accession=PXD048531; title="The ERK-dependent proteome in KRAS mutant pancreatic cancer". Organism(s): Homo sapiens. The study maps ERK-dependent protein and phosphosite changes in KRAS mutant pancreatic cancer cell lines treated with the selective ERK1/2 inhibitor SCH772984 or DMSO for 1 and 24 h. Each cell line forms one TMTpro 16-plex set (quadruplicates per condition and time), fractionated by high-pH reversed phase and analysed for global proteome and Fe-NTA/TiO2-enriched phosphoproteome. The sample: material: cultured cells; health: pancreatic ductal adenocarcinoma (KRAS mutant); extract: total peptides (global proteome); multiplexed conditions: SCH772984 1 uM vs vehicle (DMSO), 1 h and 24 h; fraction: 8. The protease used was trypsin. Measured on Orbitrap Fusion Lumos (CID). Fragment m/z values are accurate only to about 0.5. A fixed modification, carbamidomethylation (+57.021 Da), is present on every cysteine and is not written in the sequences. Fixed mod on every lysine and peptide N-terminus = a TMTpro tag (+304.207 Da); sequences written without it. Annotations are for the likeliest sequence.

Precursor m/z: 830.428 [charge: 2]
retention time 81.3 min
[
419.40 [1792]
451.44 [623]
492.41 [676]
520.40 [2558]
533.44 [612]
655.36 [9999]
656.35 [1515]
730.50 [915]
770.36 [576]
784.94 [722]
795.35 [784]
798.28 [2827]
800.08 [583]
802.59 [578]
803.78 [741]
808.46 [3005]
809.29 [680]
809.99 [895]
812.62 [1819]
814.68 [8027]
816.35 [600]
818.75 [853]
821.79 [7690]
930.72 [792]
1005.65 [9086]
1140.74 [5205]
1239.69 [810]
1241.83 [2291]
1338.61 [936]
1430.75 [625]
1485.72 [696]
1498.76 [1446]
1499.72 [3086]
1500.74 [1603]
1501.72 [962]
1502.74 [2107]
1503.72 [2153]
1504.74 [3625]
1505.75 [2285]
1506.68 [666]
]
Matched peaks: 655.36 y5, 770.36 y6 +D, 930.72 y7 +C, 1140.74 y9 +PL, 1241.83 y10 +T, 419.40 b1 +N, 520.40 b2 +T, 730.50 b4 +PL, 1005.65 b6 +CD, 1239.69 b8 +SF, 1338.61 b9 +V, 1485.72 b10 +F, 492.41 a2, 821.79 precursor-H2O²⁺, 656.35 y5+i
Best candidate: NTPLCDSFVFR
Certainty: 99%
Not ruled out: none close
Modified residues: only the fixed ones
Chemical formula: C68[13C]7H115N17[15N]2O21S
Calculated monoisotopic mass: 1658.8411 Da
Intensity explained: 52%
Organism: Homo sapiens
Precursor neutral mass: 1658.841 Da
Order not shown by the fragments: P3-L4, S7-F8